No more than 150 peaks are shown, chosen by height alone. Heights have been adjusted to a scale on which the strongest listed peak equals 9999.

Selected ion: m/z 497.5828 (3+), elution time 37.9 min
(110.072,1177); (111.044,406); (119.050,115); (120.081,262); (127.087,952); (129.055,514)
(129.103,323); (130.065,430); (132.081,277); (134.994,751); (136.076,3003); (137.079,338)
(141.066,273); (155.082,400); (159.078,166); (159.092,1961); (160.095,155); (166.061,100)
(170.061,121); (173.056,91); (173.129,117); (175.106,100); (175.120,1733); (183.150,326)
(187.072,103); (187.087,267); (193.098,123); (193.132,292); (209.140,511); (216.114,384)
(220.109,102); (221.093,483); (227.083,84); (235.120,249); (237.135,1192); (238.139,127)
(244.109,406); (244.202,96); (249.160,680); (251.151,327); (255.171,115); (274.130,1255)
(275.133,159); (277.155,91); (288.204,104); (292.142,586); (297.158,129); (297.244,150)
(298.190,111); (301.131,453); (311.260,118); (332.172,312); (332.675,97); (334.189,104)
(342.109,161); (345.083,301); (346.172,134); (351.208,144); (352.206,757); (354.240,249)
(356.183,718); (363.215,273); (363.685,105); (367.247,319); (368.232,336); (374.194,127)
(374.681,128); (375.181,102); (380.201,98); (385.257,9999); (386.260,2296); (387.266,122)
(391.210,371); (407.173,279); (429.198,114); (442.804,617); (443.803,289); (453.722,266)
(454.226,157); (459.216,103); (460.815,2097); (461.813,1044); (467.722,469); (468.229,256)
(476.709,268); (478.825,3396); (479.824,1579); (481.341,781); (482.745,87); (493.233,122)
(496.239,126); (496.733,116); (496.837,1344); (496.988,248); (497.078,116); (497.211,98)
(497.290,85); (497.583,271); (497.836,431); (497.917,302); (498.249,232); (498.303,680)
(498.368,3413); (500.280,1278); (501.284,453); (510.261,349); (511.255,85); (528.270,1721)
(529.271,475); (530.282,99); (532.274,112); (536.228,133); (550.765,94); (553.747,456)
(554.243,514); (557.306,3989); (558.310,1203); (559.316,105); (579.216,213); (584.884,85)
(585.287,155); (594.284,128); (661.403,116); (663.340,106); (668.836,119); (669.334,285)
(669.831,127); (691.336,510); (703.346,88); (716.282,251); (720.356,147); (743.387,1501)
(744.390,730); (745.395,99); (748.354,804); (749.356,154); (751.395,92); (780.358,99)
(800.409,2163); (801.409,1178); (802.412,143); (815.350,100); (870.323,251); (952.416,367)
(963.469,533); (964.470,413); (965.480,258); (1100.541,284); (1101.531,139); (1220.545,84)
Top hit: GPHVHYGWGDPIR
Match probability: 0.99
Other possibilities: none found
Modified residues: none | Formula: C69H95N21O17 | Mass error: +3.4 ppm | Matched intensity: 63% | Organism: Homo sapiens | Residues the ladder does not order: G1-P2
Assignments:
385.257  y3+
557.306  y5+
136.076  immonium Y
386.260  y3+ iso1
800.409  y7+
159.092  immonium W
175.120  y1+
528.270  b5+
743.387  y6+
500.280  y4+
274.130  b3-H2O+
558.310  y5+ iso1
237.135  internal-HV
801.409  y7+ iso1
110.072  immonium H
127.087  a2+
748.354  b7+
744.390  y6+ iso1
292.142  b3+
963.469  y8+
209.140  internal-HV-CO
691.336  b6+
221.093  internal-YG
529.271  b5+ iso1
467.722  b8++
553.747  b10++
301.131  internal-HY
501.284  y4+ iso1
964.470  y8+ iso1
244.109  internal-GW
155.082  b2+
216.114  internal-GW-CO
391.210  b4+
510.261  b5-H2O+
137.079  immonium Y iso1
368.232  y3-NH3+
367.247  y3-H2O+
497.917  precursor+++ iso1
193.132  y3++
1100.541  y9+
407.173  internal-YGW
363.215  a4+
497.583  precursor+++
965.480  y8+ iso2
468.229  b8++ iso1
235.120  internal-PH
498.249  precursor+++ iso2
275.133  b3-H2O+ iso1
160.095  immonium W iso1
749.356  b7+ iso1
720.356  a7+
802.412  y7+ iso2
346.172  b6++
374.681  b7++
238.139  internal-HV iso1
374.194  internal-HVH
193.098  internal-YG-CO
387.266  y3+ iso2
668.836  y11++
663.340  a6+
363.685  y6-NH3++
559.316  y5+ iso2
288.204  y2+
334.189  internal-PHV
375.181  b7++ iso1
745.395  y6+ iso2
550.765  y9++
173.056  internal-GD

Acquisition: The analysed material came from Homo sapiens. Note that fragmentation was by HCD.